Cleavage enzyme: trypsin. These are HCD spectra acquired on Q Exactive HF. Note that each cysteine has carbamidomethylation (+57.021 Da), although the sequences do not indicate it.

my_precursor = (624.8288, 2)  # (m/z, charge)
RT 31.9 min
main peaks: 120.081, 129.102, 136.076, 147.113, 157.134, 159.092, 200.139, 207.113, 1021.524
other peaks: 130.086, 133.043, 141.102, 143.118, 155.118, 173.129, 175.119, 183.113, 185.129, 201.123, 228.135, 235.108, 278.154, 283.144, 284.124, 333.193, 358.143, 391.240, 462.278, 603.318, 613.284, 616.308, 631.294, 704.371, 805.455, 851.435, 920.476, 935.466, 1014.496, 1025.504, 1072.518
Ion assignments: 147.113 [y1 +K] | 278.154 [y2 +M] | 391.240 [y3 +L] | 462.278 [y4 +A] | 805.455 [y7 +TEL] | 920.476 [y8 +D] | 1021.524 [y9 +T] | 228.135 [b2 +NI] | 129.102 [y1-H2O] | 130.086 [y1-NH3] | 200.139 [a2]
Possible identities:
* NITDTELALMK (0.99)
PTMs: none
Elemental formula: C53H93N13O19S
Share of listed intensity explained: 36%
Bond coverage: 7 of 10
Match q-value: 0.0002
Observed mass: 1247.643 Da
Stretches of unproven order: N1-I2, T5-L7